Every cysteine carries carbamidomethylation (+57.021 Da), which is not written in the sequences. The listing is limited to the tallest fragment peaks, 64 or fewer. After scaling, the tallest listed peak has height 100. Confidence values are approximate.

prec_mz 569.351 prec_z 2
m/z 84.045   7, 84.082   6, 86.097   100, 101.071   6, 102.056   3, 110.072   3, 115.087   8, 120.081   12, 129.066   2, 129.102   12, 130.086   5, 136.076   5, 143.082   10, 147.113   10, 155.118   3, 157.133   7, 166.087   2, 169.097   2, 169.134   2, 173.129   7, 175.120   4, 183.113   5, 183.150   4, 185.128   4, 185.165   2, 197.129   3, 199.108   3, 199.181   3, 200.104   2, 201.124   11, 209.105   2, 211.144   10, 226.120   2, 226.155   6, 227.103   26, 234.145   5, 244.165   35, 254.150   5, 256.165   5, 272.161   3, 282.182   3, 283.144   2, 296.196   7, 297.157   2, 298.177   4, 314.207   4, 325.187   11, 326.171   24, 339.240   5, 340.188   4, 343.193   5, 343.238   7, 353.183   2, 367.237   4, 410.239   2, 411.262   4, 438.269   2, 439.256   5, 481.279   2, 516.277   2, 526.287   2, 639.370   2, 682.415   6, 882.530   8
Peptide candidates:
1. AAISLIPEVPK [99%]
Chemical formula: C53H92N12O15 | Calculated monoisotopic mass: 1136.6805 Da | Species: Felis catus | Residues whose order the peaks leave open: S4-L5, I6-E8
Peak assignments:
84.045 → imm E-H2O
84.082 → imm K-NH3
86.097 → imm L/I
102.056 → imm E
115.087 → a2
129.102 → y1-H2O
130.086 → y1-NH3
143.082 → b2
147.113 → y1
157.133 → internal-AI-CO
169.134 → internal-VP-CO
173.129 → internal-IS-CO
183.113 → internal-IS-H2O
183.150 → internal-IP-CO
185.128 → internal-AI
197.129 → internal-VP
199.108 → internal-PE-CO
201.124 → internal-IS
211.144 → internal-IP
226.155 → y2-H2O
227.103 → internal-PE
244.165 → y2
254.150 → internal-AIS-H2O
256.165 → b3
272.161 → internal-AIS
296.196 → internal-ISL-H2O
314.207 → internal-ISL
325.187 → b4-H2O
326.171 → internal-PEV
340.188 → internal-IPE
343.238 → y3
411.262 → internal-SLIP
438.269 → b5-H2O
439.256 → internal-IPEV
682.415 → y6
882.530 → y8

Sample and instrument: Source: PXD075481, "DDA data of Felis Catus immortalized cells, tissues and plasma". The material is from Felis catus. Sample conditions: material: brain tissue; health: healthy. The proteins underwent trypsin digestion. For these measurements the instrument was Q Exactive HF and fragmentation was done by HCD.